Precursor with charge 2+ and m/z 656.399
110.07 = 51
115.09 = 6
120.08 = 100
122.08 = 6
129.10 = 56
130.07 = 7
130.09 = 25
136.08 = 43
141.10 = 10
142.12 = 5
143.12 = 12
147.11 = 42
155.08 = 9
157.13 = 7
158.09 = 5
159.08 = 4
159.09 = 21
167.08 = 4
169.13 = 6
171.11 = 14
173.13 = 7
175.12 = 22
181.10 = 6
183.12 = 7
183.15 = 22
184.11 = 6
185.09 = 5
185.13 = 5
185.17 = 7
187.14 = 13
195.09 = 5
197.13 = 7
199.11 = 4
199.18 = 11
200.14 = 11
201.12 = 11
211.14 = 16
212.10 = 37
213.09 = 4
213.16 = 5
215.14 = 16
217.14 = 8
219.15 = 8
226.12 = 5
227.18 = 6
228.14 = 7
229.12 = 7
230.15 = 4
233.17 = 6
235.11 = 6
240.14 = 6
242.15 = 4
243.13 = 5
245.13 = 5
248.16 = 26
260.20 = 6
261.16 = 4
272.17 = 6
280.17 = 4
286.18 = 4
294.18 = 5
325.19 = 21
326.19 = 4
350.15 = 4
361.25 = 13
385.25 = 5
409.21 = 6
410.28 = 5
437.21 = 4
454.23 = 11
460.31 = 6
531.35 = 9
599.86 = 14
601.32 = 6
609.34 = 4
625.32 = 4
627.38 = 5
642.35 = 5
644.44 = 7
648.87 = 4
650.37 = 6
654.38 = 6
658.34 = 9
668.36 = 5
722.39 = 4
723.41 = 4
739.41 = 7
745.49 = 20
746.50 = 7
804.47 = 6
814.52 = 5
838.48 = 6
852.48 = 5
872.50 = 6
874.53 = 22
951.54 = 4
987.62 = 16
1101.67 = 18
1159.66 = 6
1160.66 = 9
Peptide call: LPNLETLAVITK
Estimated confidence: high, 99%
Not ruled out: none
PTMs: none; Chemical formula: C60H106N14O18; Explained intensity: 31%; Measured neutral mass: 1310.783 Da; Residues the ladder does not order: none
Marked peaks: 147.11 [y1], 248.16 [y2], 361.25 [y3], 460.31 [y4], 531.35 [y5], 644.44 [y6], 745.49 [y7], 874.53 [y8], 987.62 [y9], 599.86 [y11(2+)], 211.14 [b2], 325.19 [b3], 668.36 [b6], 852.48 [b8], 129.10 [y1-H2O], 130.09 [y1-NH3], 230.15 [y2-H2O], 183.15 [a2], 286.18 [int(TLA)], 454.23 [int(PNLE)]

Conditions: The protease used was trypsin. Fragmentation was carried out by HCD.